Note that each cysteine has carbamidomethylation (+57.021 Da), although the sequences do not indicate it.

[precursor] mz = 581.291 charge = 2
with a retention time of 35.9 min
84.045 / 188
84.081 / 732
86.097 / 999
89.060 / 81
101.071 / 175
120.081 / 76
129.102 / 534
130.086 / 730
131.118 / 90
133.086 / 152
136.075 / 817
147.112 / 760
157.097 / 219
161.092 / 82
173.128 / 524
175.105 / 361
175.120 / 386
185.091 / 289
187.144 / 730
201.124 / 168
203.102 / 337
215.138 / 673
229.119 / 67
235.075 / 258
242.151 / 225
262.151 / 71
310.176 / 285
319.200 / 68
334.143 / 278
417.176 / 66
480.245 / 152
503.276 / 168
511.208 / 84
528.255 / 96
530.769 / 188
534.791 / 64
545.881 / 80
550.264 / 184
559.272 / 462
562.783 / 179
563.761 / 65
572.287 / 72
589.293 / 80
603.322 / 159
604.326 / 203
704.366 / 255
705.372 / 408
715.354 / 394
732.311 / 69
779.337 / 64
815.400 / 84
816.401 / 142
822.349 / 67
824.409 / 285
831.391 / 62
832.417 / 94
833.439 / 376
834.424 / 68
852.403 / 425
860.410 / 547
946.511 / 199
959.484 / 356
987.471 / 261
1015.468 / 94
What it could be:
1. TTVGVDGSLYK + a sodium ion in place of a proton (+21.982 Da) (site open), fairly high
Source protein: Hexokinase-1 (Hk1, P17710)
Species: Mus musculus
Neutral mass: 1160.567 Da
Annotated peaks: 84.081 (Imm-K-NH3), 86.097 (Imm-L/I), 129.102 (y1-H2O), 130.086 (y1-NH3), 136.075 (Imm-Y), 147.112 (y1), 175.105 (a2), 185.091 (b2-H2O), 203.102 (b2), 310.176 (y2), 480.245 (y9++), 530.769 (y10++), 572.287 (precursor-H2O++), 824.409 (a9), 852.403 (b9), 860.410 (y8), 959.484 (y9), 987.471 (a10), 1015.468 (b10)

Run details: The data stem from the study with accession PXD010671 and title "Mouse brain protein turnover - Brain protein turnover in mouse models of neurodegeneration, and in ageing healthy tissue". Material from Mus musculus was analysed. Sample conditions: medium: heavy lysine (13C6-lysine) diet. Digest: trypsin. Fragment spectra were generated by HCD and measured on Q Exactive.